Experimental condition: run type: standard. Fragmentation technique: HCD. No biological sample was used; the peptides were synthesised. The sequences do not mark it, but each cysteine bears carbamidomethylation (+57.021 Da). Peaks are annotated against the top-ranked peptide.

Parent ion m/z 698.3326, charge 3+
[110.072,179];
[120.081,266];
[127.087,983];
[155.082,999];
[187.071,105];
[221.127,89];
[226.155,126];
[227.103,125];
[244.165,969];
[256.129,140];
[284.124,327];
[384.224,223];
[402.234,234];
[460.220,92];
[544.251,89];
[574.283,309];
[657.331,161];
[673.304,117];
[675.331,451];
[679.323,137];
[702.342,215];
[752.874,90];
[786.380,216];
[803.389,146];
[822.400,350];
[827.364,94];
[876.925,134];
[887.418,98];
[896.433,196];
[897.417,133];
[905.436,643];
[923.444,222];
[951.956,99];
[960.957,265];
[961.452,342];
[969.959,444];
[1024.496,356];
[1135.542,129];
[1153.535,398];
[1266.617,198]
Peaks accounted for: 244.165 = y2 +PK; 402.234 = y4 +GT; 574.283 = y6 +GD; 675.331 = y7 +T; 822.400 = y8 +F; 923.444 = y9 +T; 1024.496 = y10 +T; 1153.535 = y11 +E; 1266.617 = y12 +L; 702.342 = y13^2 +H; 752.874 = y14^2 +T; 803.389 = y15^2 +T; 876.925 = y16^2 +F; 905.436 = y17^2 +G; 969.959 = y18^2 +E; 679.323 = y19^3 +P; 155.082 = b2 +GP; 284.124 = b3 +E; 827.364 = b8; 226.155 = y2-H2O; 384.224 = y4-H2O; 896.433 = y17-H2O^2; 960.957 = y18-H2O^2; 961.452 = y18-NH3^2; 127.087 = a2; 256.129 = a3; 187.071 = internal EG; 227.103 = internal PE; 110.072 = H immonium; 120.081 = F immonium
Best candidate: GPEGFTTHLETTFTGDGTPK
Confidence: 0.99
Lower-ranked matches: nothing close
Matched intensity: 89% | Backbone bonds with an ion: 16 of 19 | Precursor neutral mass: 2091.976 Da | Residues whose order the peaks leave open: G15-D16, G17-T18, P19-K20